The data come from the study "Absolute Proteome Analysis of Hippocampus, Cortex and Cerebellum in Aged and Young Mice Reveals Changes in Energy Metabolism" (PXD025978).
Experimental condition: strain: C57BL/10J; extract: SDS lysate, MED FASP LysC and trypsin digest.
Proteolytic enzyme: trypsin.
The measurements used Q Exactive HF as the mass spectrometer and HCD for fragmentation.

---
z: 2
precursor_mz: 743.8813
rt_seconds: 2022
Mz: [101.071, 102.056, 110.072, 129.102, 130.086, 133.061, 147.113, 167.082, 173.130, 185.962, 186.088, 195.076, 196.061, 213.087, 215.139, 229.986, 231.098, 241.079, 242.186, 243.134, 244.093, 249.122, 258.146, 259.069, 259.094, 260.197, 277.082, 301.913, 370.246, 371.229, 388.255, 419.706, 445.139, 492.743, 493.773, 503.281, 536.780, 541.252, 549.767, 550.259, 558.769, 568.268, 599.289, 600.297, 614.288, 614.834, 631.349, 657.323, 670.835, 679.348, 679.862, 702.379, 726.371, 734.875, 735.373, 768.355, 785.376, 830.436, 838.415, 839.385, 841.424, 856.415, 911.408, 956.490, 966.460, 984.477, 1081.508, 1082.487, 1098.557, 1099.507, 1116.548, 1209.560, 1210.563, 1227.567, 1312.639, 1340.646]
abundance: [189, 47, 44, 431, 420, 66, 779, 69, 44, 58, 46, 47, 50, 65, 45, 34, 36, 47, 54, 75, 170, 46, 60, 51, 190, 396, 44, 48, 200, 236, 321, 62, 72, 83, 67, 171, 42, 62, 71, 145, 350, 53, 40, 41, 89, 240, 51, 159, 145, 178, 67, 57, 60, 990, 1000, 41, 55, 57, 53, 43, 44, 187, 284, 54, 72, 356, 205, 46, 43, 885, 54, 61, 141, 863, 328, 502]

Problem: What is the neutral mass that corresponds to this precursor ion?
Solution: 1485.748 Da [(m/z − 1.00728) × 2].

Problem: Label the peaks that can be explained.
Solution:
ion	m/z
y1	147.11
y2	260.20
y3	388.26
y4	503.28
y5	631.35
y6	702.38
y7	830.44
y8++	493.77
y10++	614.83
y11++	679.35
b2	259.09
b5	657.32
b6	785.38
b7	856.42
b8	984.48
b8++	492.74
b9	1099.51
b9++	550.26
b10	1227.57
b10++	614.29
b11	1340.65
b11++	670.84
y1-H2O	129.10
y1-NH3	130.09
y2-H2O	242.19
y3-H2O	370.25
y3-NH3	371.23
y9-NH3	1098.56
b2-H2O	241.08
b6-NH3	768.36
b7-H2O	838.42
b7-NH3	839.39
b7-H2O++	419.71
b8-H2O	966.46
b9-H2O	1081.51
b9-NH3	1082.49
b9-H2O++	541.25
b10-H2O	1209.56
a1	102.06
a2	231.10
prec-H2O++	734.88
prec-NH3++	735.37
internal EL-CO	215.14
internal EL	243.13
internal QD	244.09
Q immonium	101.07

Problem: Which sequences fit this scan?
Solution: EELERQAQDQIK
Estimated confidence: very strong, 99%
Not ruled out: none

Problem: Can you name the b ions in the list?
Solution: b2, b5, b6, b7, b8, b9, b10 and b11.